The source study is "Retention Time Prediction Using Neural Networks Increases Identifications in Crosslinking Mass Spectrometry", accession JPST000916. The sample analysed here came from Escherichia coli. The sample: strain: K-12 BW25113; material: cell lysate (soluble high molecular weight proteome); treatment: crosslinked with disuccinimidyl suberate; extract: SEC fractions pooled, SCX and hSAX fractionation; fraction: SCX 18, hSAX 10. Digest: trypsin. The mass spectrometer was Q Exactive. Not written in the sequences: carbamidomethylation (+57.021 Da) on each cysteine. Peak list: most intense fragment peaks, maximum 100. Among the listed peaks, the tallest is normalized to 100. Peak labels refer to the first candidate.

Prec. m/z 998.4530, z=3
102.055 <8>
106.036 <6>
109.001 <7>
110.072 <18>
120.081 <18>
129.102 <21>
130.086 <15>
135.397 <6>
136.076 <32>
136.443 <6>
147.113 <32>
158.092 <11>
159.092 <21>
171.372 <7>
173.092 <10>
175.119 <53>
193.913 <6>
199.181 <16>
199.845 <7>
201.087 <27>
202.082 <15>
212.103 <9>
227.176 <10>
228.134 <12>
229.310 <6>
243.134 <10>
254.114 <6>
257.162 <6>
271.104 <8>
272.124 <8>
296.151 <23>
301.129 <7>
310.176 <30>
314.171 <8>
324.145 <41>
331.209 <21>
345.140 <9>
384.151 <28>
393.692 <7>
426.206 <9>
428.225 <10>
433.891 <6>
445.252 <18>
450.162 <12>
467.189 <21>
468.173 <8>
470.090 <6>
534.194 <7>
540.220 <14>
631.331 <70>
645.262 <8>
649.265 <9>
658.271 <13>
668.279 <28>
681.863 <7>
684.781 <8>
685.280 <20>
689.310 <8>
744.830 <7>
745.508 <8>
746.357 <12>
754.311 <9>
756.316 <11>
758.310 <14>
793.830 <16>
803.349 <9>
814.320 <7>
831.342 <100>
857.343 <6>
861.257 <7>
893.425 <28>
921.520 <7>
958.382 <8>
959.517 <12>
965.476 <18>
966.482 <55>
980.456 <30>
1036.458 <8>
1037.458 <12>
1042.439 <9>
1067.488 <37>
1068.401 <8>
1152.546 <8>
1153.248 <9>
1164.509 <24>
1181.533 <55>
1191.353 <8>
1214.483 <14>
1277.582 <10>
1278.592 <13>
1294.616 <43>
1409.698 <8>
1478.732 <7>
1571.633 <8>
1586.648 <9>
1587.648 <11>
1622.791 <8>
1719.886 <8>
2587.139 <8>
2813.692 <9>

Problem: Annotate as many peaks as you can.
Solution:
immonium E 102.06
immonium H 110.07
immonium F 120.08
immonium Y 136.08
y1-NH3 158.09
immonium W 159.09
int(TA) 173.09
y1 175.12
int(IL-CO) 199.18
int(AE) 201.09
int(NS) 202.08
int(PN) 212.10
int(IL) 227.18
int(LN) 228.13
int(AEA-H2O) 254.11
y2-NH3 257.16
int(AEA) 272.12
a2 296.15
int(WN) 301.13
int(EAI) 314.17
b2 324.15
y3 331.21
int(TDQ) 345.14
int(PNGD) 384.15
y4-NH3 428.23
y4 445.25
b4 540.22
y5 631.33
b11-H2O++ 649.27
b11++ 658.27
b5 668.28
b12-H2O++ 684.78
b12-NH3++ 685.28
y6 746.36
b13++ 758.31
b14++ 793.83
a6 803.35
b6-NH3 814.32
b6 831.34
y7 893.43
y8 980.46
b8 1042.44
y9 1067.49
y10-NH3 1164.51
y10 1181.53
b10 1214.48
y11-NH3 1277.58
y11-NH3 iso1 1278.59
y11 1294.62
y13 1478.73
b14 1586.65
b14 iso1 1587.65

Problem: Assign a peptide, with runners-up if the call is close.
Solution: HWTDQYPNGDTAEAILNSSFDWNGVR [almost certain, 99%]